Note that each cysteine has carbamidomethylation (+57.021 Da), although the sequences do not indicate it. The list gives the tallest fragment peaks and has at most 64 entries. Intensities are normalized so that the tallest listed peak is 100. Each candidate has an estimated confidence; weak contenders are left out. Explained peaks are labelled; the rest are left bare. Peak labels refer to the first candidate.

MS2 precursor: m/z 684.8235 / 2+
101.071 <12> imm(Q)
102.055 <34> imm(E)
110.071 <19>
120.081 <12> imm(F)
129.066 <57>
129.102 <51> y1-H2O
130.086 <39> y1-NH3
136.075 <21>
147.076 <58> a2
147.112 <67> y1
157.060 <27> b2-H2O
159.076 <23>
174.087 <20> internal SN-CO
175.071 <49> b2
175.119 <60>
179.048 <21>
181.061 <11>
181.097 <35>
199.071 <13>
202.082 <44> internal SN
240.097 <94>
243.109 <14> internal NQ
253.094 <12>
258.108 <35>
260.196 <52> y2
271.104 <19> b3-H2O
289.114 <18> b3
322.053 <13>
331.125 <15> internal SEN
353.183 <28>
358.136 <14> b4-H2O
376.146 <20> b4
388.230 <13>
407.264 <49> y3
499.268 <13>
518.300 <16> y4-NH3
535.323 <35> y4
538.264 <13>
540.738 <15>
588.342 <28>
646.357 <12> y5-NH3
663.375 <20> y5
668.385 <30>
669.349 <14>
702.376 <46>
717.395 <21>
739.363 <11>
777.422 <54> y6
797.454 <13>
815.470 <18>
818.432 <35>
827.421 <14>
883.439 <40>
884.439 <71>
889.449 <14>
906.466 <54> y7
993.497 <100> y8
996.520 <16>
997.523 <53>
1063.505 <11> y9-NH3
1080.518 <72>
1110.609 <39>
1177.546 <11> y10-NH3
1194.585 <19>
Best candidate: SSNSSENQQFLK (confidence 99%)
PTMs: none
Calculated monoisotopic mass: 1367.6317 Da
Precursor error: +0.5 ppm
Protein: MAP kinase-activating death domain protein (Madd, Q80U28)
Measured neutral mass: 1367.632 Da
Order not fixed by the main ion series: none

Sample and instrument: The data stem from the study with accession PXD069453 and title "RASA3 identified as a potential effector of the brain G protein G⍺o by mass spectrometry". organism=Mus musculus. The sample: material: whole brain lysate immunoprecipitate; treatment: anti-Gαo IP, GDP; dose: 100 µM nucleotide; extract: gel plug in-gel tryptic digest. The proteins underwent trypsin digestion. Mass spectrometer: Q Exactive Plus.